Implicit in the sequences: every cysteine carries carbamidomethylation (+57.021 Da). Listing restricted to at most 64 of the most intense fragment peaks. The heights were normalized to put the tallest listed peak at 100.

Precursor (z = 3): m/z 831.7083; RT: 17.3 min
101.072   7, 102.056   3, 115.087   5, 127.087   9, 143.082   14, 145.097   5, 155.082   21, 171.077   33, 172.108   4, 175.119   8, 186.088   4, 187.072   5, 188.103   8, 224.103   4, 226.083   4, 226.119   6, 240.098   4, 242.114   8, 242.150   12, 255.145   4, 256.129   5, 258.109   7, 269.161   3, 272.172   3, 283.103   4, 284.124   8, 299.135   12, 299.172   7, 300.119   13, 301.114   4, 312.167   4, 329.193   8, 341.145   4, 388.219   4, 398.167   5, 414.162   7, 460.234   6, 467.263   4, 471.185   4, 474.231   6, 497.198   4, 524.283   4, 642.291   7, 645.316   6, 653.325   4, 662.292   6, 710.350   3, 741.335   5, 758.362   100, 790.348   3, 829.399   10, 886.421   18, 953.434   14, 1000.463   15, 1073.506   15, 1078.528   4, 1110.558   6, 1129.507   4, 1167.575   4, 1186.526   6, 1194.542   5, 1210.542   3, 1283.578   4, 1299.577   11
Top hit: GDAGP(ox)AGPKGEP(ox)GSPGENGAP(ox)GQMGPR (prob. 0.25); alternatively GDAGPAGP(ox)KGEP(ox)GSPGENGAP(ox)GQMGPR (prob. 0.20); alternatively GDAGP(ox)AGPKGEPGSP(ox)GENGAP(ox)GQMGPR (prob. 0.10); alternatively GDAGPAGP(ox)KGEPGSP(ox)GENGAP(ox)GQMGPR (prob. 0.10)
These differ only in where the modification sits.
Neutral mass: 2492.103 Da
Peak labels for the leading candidate: {"175.119": "y1", "272.172": "y2", "329.193": "y3", "460.234": "y4", "645.316": "y6", "758.362": "y7", "829.399": "y8", "886.421": "y9", "1000.463": "y10", "1129.507": "y11", "1186.526": "y12", "1283.578": "y13", "642.291": "y13^2+", "301.114": "b4", "414.162": "b5", "953.434": "b11", "1210.542": "b14", "255.145": "y2-NH3", "312.167": "y3-NH3", "741.335": "y7-NH3", "226.083": "b3-H2O", "283.103": "b4-H2O", "127.087": "int. GP-CO", "143.082": "int. GP(ox)-CO", "155.082": "int. GP", "171.077": "int. GP(ox)", "186.088": "int. GQ", "187.072": "int. DA", "226.119": "int. AGP", "240.098": "int. P(ox)GS-H2O", "242.114": "int. AGP(ox)", "258.109": "int. P(ox)GS", "284.124": "int. PGE", "299.135": "int. P(ox)GQ", "300.119": "int. GEP(ox)", "398.167": "int. PGEN", "467.263": "int. P(ox)AGPK", "524.283": "int. P(ox)AGPKG", "101.072": "immonium Q", "102.056": "immonium E"}

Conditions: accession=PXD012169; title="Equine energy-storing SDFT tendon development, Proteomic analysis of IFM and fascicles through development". Sample source (organism): Equus caballus. The protease used was trypsin. The experiment used Q Exactive as its mass spectrometer.